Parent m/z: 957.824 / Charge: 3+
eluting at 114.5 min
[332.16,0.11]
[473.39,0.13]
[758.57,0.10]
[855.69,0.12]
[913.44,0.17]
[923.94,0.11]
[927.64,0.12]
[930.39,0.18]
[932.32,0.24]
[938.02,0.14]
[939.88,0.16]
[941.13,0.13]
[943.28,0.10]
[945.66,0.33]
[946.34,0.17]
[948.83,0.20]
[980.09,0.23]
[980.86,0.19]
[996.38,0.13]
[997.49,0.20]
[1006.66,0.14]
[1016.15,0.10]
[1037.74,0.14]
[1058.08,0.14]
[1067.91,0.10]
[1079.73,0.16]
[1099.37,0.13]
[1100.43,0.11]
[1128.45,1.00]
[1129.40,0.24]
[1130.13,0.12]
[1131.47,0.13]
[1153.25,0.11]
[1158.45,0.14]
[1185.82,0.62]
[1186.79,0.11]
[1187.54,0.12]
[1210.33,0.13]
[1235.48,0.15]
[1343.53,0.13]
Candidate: (ac)-AAFAVDPQAPTLGSEPMMLGSPTSPK(tmt) - 90%
Chemical formula: C124[13C]4H204N29[15N]O40S2
Calculated monoisotopic mass: 2870.4397 Da
Explained intensity: 42%
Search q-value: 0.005
Taxon: Mus musculus
Assignments:
332.16,b3
473.39,y2
758.57,y5
913.44,b9
980.09,y17++
997.49,y8-H2O
1006.66,y18-H2O++
1079.73,y19++
1128.45,y20++
1185.82,y21++
1235.48,y22++

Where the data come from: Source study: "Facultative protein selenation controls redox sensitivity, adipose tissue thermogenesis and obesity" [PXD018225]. Sample from Mus musculus. Proteolytic enzyme: trypsin. MS instrument: LTQ Orbitrap Velos | fragmentation: CID. Fragment masses are of low resolution, good to about 0.5 m/z.